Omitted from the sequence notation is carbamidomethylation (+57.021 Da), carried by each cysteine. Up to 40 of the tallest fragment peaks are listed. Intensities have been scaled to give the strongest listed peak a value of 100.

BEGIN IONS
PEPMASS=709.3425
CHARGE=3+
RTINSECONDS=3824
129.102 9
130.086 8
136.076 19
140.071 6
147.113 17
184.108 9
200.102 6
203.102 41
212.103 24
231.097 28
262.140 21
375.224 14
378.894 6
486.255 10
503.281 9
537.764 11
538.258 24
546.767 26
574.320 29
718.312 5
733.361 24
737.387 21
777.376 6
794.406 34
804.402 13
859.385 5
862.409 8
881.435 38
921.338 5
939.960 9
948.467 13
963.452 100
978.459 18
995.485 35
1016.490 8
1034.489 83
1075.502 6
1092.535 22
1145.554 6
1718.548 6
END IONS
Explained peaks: 129.102 (y1-H2O), 130.086 (y1-NH3), 136.076 (imm(Y)), 147.113 (y1), 184.108 (PN-CO internal), 200.102 (AQ internal), 203.102 (a2), 212.103 (PN internal), 231.097 (b2), 262.140 (y2), 375.224 (y3), 486.255 (y4-NH3), 503.281 (y4), 537.764 (y10-H2O 2+), 538.258 (y10-NH3 2+), 546.767 (y10 2+), 574.320 (y5), 737.387 (y6), 777.376 (y7-NH3), 794.406 (y7), 881.435 (y8), 939.960 (y17-NH3 2+), 948.467 (y17 2+), 963.452 (b8), 978.459 (y9-NH3), 995.485 (y9), 1016.490 (b9-H2O), 1034.489 (b9), 1075.502 (y10-NH3), 1092.535 (y10), 1145.554 (y11-H2O)
Candidate: TENFRLSDAPNSGYAQLDK
Certainty: 99%
Mods: none
Molecular formula: C91H140N26O33
Calculated monoisotopic mass: 2125.0076 Da
Matched intensity: 90%
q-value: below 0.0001
Protein match: Sortilin-related receptor (LOC113495973, A0A7E5VR08)
Species: Trichoplusia ni

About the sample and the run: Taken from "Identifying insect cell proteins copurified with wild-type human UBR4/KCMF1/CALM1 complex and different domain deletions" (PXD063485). Derived from Trichoplusia ni. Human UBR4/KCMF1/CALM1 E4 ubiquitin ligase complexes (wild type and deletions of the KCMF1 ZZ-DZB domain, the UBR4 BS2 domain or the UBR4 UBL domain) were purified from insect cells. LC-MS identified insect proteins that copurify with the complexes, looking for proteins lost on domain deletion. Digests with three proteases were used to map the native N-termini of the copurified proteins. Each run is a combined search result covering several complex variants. Experimental condition: strain: High Five cells; material: purified recombinant human UBR4/KCMF1/CALM1 complex with copurified insect proteins; extract: HisTrap affinity and size-exclusion purification. Proteolytic enzyme: trypsin. Fragmentation: HCD; instrument: Orbitrap Exploris 480.